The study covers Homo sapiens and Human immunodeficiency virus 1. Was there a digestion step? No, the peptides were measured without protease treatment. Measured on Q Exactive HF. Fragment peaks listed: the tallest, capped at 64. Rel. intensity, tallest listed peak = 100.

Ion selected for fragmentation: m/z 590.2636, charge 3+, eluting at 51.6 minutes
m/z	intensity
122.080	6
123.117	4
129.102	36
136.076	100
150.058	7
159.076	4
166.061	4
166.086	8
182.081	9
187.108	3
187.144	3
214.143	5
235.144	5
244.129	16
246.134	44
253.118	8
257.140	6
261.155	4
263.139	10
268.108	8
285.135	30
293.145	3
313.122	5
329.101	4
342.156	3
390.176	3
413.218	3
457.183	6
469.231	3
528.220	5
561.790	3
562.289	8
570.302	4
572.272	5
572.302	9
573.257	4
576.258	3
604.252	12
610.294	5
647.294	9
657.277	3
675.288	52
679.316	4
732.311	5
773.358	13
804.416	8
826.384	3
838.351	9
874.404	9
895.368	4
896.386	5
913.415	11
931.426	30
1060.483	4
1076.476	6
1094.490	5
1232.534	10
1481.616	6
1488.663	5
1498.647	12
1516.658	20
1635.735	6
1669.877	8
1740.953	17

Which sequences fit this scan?
  FHGDFAYGTYRSNFS - 99%

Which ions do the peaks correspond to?
253.118 → y2
610.294 → y5
773.358 → y6
874.404 → y7
931.426 → y8
1094.490 → y9
285.135 → b2
342.156 → b3
457.183 → b4
604.252 → b5
675.288 → b6
838.351 → b7
895.368 → b8
1516.658 → b13
913.415 → y8-H2O
1076.476 → y9-H2O
657.277 → b6-H2O
1498.647 → b13-H2O
257.140 → a2
576.258 → a5
647.294 → a6
1488.663 → a13
159.076 → GT internal
136.076 → imm(Y)

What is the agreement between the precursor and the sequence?
Compared with the calculated m/z (590.2620), the error amounts to +2.7 ppm.